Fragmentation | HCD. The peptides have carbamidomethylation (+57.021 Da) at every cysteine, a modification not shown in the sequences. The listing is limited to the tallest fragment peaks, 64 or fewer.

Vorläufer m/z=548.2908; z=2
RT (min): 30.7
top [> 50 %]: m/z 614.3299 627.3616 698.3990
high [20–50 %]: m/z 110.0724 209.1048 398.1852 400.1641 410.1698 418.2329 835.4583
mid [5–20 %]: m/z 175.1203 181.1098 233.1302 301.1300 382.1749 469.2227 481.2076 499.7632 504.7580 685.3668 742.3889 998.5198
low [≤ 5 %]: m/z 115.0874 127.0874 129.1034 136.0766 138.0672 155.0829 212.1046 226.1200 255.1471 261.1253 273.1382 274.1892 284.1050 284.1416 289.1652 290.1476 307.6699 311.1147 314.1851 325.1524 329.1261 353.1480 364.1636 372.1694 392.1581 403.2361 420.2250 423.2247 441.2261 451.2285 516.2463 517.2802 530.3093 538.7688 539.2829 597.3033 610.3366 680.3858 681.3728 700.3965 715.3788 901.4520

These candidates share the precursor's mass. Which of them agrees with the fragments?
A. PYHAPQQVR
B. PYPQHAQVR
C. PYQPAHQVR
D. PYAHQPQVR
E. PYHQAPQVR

Answer A: PYHAPQQVR.

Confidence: near certain
Fragment annotation:
mz,ion
627.3616,y5
698.3990,y6
418.2329,y7 2+
835.4583,y7
110.0724,immonium H
209.1048,HA internal
398.1852,b3
175.1203,y1
233.1302,a2
499.7632,y8 2+
301.1300,YH internal
469.2227,b4
181.1098,HA-CO internal
998.5198,y8
539.2829,precursor-H2O 2+
372.1694,YHA internal
261.1253,b2
441.2261,a4
226.1200,PQ internal
610.3366,y5-NH3
136.0766,immonium Y
681.3728,y6-NH3
530.3093,y4
273.1382,YH-CO internal
314.1851,y5 2+
274.1892,y2